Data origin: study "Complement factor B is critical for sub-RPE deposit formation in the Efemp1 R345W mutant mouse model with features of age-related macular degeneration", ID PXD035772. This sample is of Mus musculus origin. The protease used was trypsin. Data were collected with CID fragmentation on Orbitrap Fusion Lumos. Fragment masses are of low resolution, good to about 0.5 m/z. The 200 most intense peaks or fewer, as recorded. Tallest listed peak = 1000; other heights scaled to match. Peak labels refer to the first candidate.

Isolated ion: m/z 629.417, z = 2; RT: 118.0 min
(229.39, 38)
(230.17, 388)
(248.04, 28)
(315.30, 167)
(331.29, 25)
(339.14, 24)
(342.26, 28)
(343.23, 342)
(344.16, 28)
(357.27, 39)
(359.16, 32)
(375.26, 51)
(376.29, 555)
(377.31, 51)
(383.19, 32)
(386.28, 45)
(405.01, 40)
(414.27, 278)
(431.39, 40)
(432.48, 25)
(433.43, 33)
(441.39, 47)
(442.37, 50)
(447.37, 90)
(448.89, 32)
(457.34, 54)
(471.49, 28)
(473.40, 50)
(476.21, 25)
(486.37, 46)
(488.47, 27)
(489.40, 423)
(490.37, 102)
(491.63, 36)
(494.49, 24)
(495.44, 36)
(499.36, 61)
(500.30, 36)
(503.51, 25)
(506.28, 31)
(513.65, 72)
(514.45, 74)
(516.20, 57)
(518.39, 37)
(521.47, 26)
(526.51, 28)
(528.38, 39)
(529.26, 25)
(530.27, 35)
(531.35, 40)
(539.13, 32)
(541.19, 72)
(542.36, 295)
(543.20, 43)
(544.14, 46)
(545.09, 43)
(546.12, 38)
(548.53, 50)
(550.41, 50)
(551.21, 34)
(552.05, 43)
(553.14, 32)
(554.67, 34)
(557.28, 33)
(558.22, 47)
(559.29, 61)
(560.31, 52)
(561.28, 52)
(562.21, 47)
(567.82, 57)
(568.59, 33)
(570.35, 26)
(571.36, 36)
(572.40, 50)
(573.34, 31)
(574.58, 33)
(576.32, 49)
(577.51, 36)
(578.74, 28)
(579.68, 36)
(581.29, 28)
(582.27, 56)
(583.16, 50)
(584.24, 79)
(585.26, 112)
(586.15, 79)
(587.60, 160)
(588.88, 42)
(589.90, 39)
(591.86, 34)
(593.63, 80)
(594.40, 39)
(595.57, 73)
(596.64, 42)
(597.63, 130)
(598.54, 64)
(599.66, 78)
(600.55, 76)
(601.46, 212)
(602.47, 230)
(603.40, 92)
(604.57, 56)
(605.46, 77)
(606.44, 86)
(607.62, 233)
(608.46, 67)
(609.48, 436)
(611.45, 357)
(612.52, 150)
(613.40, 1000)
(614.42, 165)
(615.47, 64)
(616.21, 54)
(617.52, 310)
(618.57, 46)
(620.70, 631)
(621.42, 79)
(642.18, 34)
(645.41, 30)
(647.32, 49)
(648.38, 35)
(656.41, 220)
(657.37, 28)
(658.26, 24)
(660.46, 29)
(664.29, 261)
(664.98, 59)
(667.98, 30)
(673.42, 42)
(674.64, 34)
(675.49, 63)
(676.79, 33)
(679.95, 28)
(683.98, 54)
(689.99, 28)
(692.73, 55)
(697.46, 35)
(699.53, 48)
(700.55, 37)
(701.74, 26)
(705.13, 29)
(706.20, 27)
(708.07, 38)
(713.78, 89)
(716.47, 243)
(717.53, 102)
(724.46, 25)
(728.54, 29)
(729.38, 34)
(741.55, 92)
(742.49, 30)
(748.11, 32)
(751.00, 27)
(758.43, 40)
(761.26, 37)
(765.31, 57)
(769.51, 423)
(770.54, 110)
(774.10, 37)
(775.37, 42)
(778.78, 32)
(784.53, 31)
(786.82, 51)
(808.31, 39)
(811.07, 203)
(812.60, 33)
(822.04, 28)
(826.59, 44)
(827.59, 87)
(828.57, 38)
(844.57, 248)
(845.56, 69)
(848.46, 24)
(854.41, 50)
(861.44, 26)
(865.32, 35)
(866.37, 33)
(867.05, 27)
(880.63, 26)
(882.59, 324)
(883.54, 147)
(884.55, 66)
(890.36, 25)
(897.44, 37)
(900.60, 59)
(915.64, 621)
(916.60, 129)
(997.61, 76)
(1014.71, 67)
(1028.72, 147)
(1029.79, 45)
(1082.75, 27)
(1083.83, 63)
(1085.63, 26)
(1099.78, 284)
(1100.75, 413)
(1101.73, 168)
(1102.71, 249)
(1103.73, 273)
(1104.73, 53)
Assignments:
376.29 → y1
489.40 → y2
602.47 → y3
716.47 → y4
844.57 → y5
915.64 → y6
343.23 → b1
414.27 → b2
542.36 → b3
656.41 → b4
769.51 → b5
882.59 → b6
315.30 → a1
386.28 → a2
741.55 → a5
620.70 → precursor-H2O 2+
377.31 → y1 isotope
490.37 → y2 isotope
543.20 → b3 isotope
603.40 → y3 isotope
657.37 → b4 isotope
717.53 → y4 isotope
770.54 → b5 isotope
845.56 → y5 isotope
883.54 → b6 isotope
916.60 → y6 isotope
Rank 1: (+229.16)-IAQNIIK(+229.16)
Probability: 0.50
Lower-ranked matches: (+229.16)-LAQNLLK(+229.16), 0.50
Observed mass: 1256.819 Da